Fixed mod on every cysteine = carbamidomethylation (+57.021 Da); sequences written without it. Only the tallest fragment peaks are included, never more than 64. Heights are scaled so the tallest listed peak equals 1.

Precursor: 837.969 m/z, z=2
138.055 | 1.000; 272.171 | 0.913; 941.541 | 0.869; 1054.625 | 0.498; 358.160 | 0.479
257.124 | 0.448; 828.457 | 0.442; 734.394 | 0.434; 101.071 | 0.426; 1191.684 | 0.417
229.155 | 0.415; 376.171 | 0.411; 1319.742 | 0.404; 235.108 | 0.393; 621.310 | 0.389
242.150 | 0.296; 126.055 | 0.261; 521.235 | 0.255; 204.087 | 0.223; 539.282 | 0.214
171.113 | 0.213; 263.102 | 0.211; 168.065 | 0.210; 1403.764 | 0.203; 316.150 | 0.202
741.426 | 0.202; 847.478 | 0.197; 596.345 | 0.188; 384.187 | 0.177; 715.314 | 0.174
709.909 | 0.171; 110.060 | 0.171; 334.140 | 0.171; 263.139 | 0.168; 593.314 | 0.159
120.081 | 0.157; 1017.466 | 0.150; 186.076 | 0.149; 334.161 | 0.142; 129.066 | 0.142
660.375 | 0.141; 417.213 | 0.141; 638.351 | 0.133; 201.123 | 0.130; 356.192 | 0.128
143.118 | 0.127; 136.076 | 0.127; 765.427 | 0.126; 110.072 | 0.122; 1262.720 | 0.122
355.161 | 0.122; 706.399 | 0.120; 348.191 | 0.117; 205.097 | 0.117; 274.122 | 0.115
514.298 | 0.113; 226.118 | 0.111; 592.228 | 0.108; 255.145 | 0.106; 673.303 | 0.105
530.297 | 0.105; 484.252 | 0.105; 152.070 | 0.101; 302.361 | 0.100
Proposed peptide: GAQVGAHILSGAVLEPR
Match confidence: 99%
Mods: none
Formula: C73H123N23O22
Theoretical neutral mass: 1673.9213 Da
Intensity explained: 53%
Bonds covered: 11 of 16
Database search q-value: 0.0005
Measured neutral mass: 1673.923 Da
Residues whose order the peaks leave open: G1-A2, G11-V13, L14-E15, P16-R17
Peak identities:
* 101.071 = a2
* 110.072 = imm(H)
* 129.066 = b2
* 143.118 = AV-CO internal
* 171.113 = AV internal
* 201.123 = LS internal
* 255.145 = y2-NH3
* 257.124 = b3
* 272.171 = y2
* 356.192 = b4
* 384.187 = y3-NH3
* 484.252 = b6
* 514.298 = y4
* 593.314 = a7
* 596.345 = y11^2+
* 621.310 = b7
* 660.375 = y13^2+
* 706.399 = a8
* 709.909 = y14^2+
* 734.394 = b8
* 741.426 = y7
* 765.427 = y15-NH3^2+
* 828.457 = y8
* 847.478 = b9
* 941.541 = y9
* 1054.625 = y10
* 1191.684 = y11
* 1262.720 = y12
* 1319.742 = y13
* 1403.764 = b15

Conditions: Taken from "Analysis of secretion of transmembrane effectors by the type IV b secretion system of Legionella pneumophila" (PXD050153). Organism of origin: Legionella pneumophila. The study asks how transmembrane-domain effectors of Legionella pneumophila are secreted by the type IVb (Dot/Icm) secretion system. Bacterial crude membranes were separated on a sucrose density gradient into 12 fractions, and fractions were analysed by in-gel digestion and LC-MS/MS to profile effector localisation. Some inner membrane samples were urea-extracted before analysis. The proteins were cleaved with trypsin. The peptide ions were fragmented by HCD; the mass spectrometer was Q Exactive.